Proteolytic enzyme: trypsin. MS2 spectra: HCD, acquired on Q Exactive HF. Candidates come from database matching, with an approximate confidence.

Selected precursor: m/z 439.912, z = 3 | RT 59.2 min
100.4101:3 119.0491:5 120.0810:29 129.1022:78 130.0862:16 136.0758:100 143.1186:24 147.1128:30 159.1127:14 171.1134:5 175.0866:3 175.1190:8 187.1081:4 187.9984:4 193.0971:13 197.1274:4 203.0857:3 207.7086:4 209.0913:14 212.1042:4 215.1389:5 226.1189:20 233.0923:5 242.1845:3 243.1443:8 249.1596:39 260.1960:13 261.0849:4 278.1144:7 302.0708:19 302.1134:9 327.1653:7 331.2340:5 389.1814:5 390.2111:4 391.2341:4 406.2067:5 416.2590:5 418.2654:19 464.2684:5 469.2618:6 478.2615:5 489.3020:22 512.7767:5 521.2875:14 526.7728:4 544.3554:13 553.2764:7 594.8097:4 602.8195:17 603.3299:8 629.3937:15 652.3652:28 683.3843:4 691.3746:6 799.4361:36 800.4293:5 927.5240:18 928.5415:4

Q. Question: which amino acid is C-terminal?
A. Lysine (K)

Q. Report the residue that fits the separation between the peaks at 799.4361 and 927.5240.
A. That is a gap of 128.0879, so it matches lysine (K) (residue mass 128.0950).

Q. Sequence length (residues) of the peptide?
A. It contains 11 residues.

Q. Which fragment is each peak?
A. imm. F 120.0810 | y1-H2O 129.1022 | y1-NH3 130.0862 | imm. Y 136.0758 | y1 147.1128 | y2-H2O 242.1845 | NK internal 243.1443 | a2 249.1596 | y2 260.1960 | YN internal 278.1144 | y3 331.2340 | NKF internal 390.2111 | b6-H2O(2+) 406.2067 | y4 418.2654 | y8(2+) 464.2684 | y5 489.3020 | y9-NH3(2+) 512.7767 | y9(2+) 521.2875 | YNKF internal 553.2764 | y10(2+) 602.8195 | y6 652.3652 | y7 799.4361 | y8 927.5240

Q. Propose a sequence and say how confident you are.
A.
* IYNKFYASALK (confidence 99%)

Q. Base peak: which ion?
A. Peak at m/z 136.0758, assigned imm. Y: the immonium ion of tyrosine.